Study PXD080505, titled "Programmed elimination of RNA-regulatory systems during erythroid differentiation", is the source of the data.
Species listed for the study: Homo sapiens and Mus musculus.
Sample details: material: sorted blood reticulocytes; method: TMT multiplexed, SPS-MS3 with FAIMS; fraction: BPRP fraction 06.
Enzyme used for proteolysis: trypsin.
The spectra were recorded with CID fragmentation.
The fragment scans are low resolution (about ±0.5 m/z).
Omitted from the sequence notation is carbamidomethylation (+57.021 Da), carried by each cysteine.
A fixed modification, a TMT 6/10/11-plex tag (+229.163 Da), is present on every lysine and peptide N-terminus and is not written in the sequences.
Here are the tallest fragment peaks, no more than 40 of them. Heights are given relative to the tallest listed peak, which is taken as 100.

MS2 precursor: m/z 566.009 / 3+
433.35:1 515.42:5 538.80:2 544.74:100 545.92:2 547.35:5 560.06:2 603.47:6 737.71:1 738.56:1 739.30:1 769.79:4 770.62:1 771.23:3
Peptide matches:
  KMM[Oxidation]LDLNK: low
  KM[Oxidation]MLDLNK: very low
Interpreted peaks for the first candidate: [(603.47, "y3"), (547.35, "b5++")]